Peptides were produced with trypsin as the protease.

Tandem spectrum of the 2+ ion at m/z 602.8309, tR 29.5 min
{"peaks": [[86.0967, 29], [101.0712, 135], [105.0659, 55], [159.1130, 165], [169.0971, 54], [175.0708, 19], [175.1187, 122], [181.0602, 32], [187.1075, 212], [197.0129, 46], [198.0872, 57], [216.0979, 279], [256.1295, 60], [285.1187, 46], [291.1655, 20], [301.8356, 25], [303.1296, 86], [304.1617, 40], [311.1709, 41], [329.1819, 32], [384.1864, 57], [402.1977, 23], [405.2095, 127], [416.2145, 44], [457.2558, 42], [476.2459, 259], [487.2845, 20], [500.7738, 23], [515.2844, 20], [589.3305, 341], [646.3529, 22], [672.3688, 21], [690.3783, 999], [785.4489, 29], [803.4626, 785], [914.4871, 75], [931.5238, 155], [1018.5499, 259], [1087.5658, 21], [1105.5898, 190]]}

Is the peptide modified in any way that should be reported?
No modifications to list.

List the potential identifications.
#1 VSSQLTLATER - near certain, 99%

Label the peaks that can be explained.
690.3783: y6
803.4626: y7
589.3305: y5
216.0979: internal SQ
476.2459: y4
1018.5499: y9
187.1075: b2
1105.5898: y10
159.1130: a2
931.5238: y8
101.0712: immonium Q
405.2095: y3
175.1187: y1
303.1296: internal SSQ
914.4871: y8-NH3
256.1295: b3-H2O
198.0872: internal SQ-H2O
384.1864: b4-H2O
169.0971: b2-H2O
285.1187: internal SSQ-H2O
416.2145: internal SSQL
457.2558: y8-H2O^2
311.1709: internal SQL-H2O
304.1617: y2
329.1819: internal SQL
785.4489: y7-H2O
86.0967: immonium L/I
402.1977: b4
500.7738: y9-H2O^2
1087.5658: y10-H2O
672.3688: y6-H2O
487.2845: a5
515.2844: b5
175.0708: internal SS